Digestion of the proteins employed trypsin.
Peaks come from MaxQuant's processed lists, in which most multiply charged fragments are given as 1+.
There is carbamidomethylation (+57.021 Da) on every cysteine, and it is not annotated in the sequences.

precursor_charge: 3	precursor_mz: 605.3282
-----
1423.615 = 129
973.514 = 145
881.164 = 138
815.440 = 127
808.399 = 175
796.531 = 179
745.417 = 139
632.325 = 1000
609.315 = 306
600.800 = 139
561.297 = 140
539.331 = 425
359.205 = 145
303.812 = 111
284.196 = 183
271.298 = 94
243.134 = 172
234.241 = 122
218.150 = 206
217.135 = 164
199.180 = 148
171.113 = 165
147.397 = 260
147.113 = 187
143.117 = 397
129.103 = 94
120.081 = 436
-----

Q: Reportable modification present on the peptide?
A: No, none.

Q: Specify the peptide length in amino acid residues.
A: Its length is 17 residues.

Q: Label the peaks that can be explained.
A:
120.081 imm(F)
129.103 y1-H2O
143.117 a2
147.113 y1
171.113 b2
218.150 y2
243.134 internal-LE
284.196 b3
561.297 y5
600.800 y11-NH3^2
609.315 y11^2
632.325 y6
745.417 y7
973.514 y9

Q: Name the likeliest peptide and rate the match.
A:
- GLILEAPFNNLADEVAK (0.99)

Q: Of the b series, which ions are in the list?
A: b2 and b3.

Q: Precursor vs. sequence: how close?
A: Calculated m/z: 605.3280; error: +0.3 ppm.

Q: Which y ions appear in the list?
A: y1, y2, y5, y6, y7, y9 and y11.